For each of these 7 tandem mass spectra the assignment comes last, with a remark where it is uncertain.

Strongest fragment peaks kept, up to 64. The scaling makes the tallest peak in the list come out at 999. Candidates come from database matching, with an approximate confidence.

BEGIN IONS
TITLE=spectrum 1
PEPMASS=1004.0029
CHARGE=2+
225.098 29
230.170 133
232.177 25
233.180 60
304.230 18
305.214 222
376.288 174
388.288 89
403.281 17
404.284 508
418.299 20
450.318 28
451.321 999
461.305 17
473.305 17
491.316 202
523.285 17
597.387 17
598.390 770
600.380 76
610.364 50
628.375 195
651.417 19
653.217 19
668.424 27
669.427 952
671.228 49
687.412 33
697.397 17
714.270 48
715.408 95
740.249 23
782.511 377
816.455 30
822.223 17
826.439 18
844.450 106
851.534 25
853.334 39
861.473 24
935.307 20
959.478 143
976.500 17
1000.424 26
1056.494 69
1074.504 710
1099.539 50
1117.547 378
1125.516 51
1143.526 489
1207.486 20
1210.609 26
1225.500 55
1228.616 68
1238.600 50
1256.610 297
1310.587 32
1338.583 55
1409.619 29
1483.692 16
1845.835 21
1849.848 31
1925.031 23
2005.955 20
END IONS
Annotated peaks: y1+ at 451.321; y2+ at 598.390; y3+ at 669.427; y4+ at 782.511; b1+ at 404.284; b2+ at 491.316; b3+ at 628.375; b4+ at 715.408; b5+ at 844.450; b6+ at 959.478; b7+ at 1074.504; b8+ at 1225.500; b9+ at 1338.583; b10+ at 1409.619; y3-H2O+ at 651.417; b2-H2O+ at 473.305; b3-H2O+ at 610.364; b4-H2O+ at 697.397; b5-H2O+ at 826.439; b7-H2O+ at 1056.494; b8-H2O+ at 1207.486; a1+ at 376.288; a3+ at 600.380; a4+ at 687.412; a5+ at 816.455; a9+ at 1310.587; int. SH at 225.098; intact tag at 305.214
Leading candidate: [+304.2071]-VSHSEDDC[+47.9847]LAFK[+304.2071], probability 40%; another sequence or form, probability 60%
Precursor neutral mass: 2005.991 Da

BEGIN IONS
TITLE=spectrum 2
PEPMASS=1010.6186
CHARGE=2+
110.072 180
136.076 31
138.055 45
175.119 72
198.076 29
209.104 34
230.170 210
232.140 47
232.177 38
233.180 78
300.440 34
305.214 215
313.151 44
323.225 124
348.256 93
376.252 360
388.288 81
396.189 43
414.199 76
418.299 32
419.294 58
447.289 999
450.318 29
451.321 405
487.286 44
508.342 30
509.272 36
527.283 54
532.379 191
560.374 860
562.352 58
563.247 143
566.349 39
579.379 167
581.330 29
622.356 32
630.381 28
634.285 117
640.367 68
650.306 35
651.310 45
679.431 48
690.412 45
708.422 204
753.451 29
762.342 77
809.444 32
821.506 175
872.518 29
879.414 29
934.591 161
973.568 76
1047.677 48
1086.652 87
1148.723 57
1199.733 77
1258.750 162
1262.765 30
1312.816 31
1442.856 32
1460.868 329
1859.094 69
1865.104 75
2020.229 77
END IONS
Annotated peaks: y1+ at 451.321; y2+ at 579.379; y3+ at 708.422; y4+ at 821.506; y5+ at 934.591; y6+ at 1047.677; y7+ at 1148.723; y8+ at 1262.765; y10+ at 1460.868; b1+ at 376.252; b2+ at 447.289; b3+ at 560.374; b6+ at 872.518; b7+ at 973.568; b8+ at 1086.652; b9+ at 1199.733; b10+ at 1312.816; y2-NH3+ at 562.352; y3-H2O+ at 690.412; y7-NH3++ at 566.349; y10-H2O+ at 1442.856; a1+ at 348.256; a2+ at 419.294; a3+ at 532.379; parent+ at 2020.229; int. PTN at 313.151; int. PTNT at 414.199; int. PTNTL at 527.283; int. PTNTLL at 640.367; intact tag at 305.214
Leading candidate: (tmtpro)-AAIPTNTLLLEQK(tmtpro), probability 99%
Calculated mass: 2019.2225 Da | Bond coverage: 11 of 12 | Precursor neutral mass: 2019.223 Da | Stretches of unproven order: P4-T5

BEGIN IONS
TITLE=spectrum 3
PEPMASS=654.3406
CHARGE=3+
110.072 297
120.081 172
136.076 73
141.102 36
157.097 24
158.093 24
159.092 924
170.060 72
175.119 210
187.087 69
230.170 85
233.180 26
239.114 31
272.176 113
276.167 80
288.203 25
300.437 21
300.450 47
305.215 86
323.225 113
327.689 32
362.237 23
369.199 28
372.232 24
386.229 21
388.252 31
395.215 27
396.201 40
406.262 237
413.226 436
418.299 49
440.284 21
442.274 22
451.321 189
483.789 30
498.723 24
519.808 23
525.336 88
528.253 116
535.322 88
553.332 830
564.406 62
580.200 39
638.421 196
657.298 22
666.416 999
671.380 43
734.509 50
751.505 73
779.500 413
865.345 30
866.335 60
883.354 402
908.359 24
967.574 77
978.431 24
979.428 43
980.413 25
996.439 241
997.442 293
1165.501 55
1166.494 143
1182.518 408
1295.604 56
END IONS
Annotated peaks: y1+ at 175.119; y2+ at 276.167; y3+ at 413.226; y4+ at 528.253; y5+ at 657.298; y7+ at 883.354; y8+ at 996.439; y8++ at 498.723; y9+ at 1182.518; y10+ at 1295.604; b1+ at 406.262; b2+ at 553.332; b3+ at 666.416; b4+ at 779.500; y1-NH3+ at 158.093; y3-H2O+ at 395.215; y3-NH3+ at 396.201; y7-H2O+ at 865.345; y7-NH3+ at 866.335; y8-H2O+ at 978.431; y9-NH3+ at 1165.501; b2-H2O+ at 535.322; a2+ at 525.336; a3+ at 638.421; a4+ at 751.505; int. HT at 239.114; imm H at 110.072; imm F at 120.081; imm W at 159.092; intact tag at 305.215; y8+ 13C at 997.442
Leading candidate: (tmtpro)-TFLIWIN(-nh3)EEDHTR, probability 75%; another sequence or form, probability 25%
Precursor neutral mass: 1960.000 Da

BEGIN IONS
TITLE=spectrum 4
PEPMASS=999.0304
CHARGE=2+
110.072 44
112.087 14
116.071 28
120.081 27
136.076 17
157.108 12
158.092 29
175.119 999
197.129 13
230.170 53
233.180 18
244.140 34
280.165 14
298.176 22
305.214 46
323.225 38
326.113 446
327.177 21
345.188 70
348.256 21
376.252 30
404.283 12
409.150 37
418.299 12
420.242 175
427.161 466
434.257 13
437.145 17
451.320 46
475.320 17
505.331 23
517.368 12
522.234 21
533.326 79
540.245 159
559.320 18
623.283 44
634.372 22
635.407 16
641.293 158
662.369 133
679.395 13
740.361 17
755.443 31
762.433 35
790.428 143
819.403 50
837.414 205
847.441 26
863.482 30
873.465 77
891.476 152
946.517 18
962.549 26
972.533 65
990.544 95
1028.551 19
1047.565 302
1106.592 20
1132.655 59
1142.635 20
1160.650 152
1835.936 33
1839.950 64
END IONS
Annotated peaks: y1+ at 175.119; y2+ at 326.113; y3+ at 427.161; y4+ at 540.245; y5+ at 641.293; y6+ at 740.361; y7+ at 837.414; y10+ at 1106.592; b1+ at 420.242; b2+ at 533.326; b3+ at 662.369; b4+ at 790.428; b5+ at 891.476; b6+ at 990.544; b7+ at 1047.565; b8+ at 1160.650; y1-H2O+ at 157.108; y1-NH3+ at 158.092; y3-H2O+ at 409.150; y4-H2O+ at 522.234; y5-H2O+ at 623.283; y7-H2O+ at 819.403; b5-H2O+ at 873.465; b6-H2O+ at 972.533; b8-H2O+ at 1142.635; a2+ at 505.331; a3+ at 634.372; a4+ at 762.433; a5+ at 863.482; a6+ at 962.549; a8+ at 1132.655; int. PV at 197.129; int. PVT-H2O at 280.165; int. PVT at 298.176; imm R-NH3 at 112.087; intact tag at 305.214
Leading candidate: [+304.2071]-DIEQTVGLPVTLTC[+47.9847]R, probability 40%; another sequence or form, probability 60%
Precursor neutral mass: 1996.046 Da

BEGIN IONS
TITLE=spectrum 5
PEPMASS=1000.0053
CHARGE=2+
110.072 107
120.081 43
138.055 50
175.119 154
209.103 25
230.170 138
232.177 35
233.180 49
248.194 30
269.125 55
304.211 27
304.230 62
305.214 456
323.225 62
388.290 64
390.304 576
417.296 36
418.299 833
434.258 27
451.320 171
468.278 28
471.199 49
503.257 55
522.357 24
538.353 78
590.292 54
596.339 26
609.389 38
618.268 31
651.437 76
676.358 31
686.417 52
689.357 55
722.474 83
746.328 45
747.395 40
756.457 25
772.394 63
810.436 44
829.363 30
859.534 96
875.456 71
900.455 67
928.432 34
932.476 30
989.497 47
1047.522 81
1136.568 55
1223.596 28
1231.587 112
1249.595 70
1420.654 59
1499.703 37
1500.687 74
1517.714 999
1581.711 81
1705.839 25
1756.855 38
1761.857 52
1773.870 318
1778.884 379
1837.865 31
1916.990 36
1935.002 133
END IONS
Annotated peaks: y1+ at 175.119; y4+ at 503.257; y5+ at 590.292; y6+ at 689.357; y13+ at 1581.711; b1+ at 418.299; b4+ at 686.417; y7-CH4SO+ at 772.394; y8-CH4SO+ at 900.455; y9-CH4SO+ at 1047.522; y10-CH4SO+ at 1249.595; y12-CH4SO+ at 1420.654; y13-CH4SO+ at 1517.714; a1+ at 390.304; int. PGN at 269.125; int. PGNW(ox) at 471.199; int. PGNW(ox)F at 618.268; int. PGNW(ox)FQ at 746.328; imm F at 120.081; intact tag at 305.214
Leading candidate: (tmtpro)-IPGNW(ox)FQM(ox)VSAQER, probability 35%; another sequence or form, probability 65%
Precursor neutral mass: 1997.996 Da

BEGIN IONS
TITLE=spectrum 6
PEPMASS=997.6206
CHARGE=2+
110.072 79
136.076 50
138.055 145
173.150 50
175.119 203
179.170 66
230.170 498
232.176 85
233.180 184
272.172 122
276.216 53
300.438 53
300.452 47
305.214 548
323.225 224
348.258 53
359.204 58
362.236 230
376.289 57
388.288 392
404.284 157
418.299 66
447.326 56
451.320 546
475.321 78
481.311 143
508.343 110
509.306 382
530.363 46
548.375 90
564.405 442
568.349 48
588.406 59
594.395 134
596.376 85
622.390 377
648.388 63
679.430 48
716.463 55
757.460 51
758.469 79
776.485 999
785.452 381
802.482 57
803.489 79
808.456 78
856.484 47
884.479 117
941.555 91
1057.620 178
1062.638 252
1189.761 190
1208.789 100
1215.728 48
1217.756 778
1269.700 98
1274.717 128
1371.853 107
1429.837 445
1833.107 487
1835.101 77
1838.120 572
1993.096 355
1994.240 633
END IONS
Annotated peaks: y1+ at 451.320; y2+ at 564.405; y3+ at 679.430; y4+ at 776.485; y5+ at 1208.789; y6+ at 1371.853; b1+ at 362.236; b2+ at 509.306; b3+ at 622.390; b4+ at 785.452; b5+ at 1217.756; b7+ at 1429.837; y4-H2O+ at 758.469; a2+ at 481.311; a3+ at 594.395; a4+ at 757.460; a5+ at 1189.761; int. K(tmtpro)P at 530.363; int. YK(tmtpro) at 596.376; int. YK(tmtpro)PD at 808.456; imm Y at 136.076; intact tag at 305.214
Leading candidate: (tmtpro)-GFIYK(tmtpro)PDLK(tmtpro) at M+1, probability 99%
Calculated mass: 1992.2230 Da | Bond coverage: 8 of 8 | Precursor neutral mass: 1993.227 Da (M+1 peak) | Stretches of unproven order: none

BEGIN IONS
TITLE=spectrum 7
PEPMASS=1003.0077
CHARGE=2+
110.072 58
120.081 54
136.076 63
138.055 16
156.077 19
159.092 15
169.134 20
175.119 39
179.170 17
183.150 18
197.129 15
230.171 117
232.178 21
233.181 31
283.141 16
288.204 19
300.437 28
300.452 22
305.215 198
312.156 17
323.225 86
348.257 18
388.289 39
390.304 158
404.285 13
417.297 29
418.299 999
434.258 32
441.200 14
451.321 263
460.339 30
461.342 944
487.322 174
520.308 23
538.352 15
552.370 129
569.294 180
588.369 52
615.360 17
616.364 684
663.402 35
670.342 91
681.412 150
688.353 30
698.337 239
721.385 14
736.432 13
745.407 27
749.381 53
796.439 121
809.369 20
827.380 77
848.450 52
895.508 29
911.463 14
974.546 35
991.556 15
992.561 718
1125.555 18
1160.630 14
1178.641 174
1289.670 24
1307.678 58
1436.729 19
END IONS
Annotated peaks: y1+ at 451.321; y2+ at 552.370; y3+ at 681.412; y4+ at 796.439; y5+ at 895.508; y6+ at 992.561; y7+ at 1178.641; y8+ at 1307.678; y9+ at 1436.729; b1+ at 418.299; b2+ at 569.294; b3+ at 698.337; b4+ at 827.380; y3-H2O+ at 663.402; y6-H2O+ at 974.546; y7-H2O+ at 1160.630; y8-H2O+ at 1289.670; b4-H2O+ at 809.369; a1+ at 390.304; a3+ at 670.342; int. PV-CO at 169.134; int. PV at 197.129; int. PVD at 312.156; int. PVDE at 441.200; imm W at 159.092; intact tag at 305.215
Leading candidate: [+304.2071]-LC[+47.9847]EEWPVDETK[+304.2071], probability 40%; another sequence or form, probability 60%
Precursor neutral mass: 2004.001 Da

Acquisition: This one is from Homo sapiens. For digestion, trypsin was used. Which instrument? Q Exactive HF-X. The peak lists were processed by MaxQuant, which moves fragments of known charge to their 1+ m/z.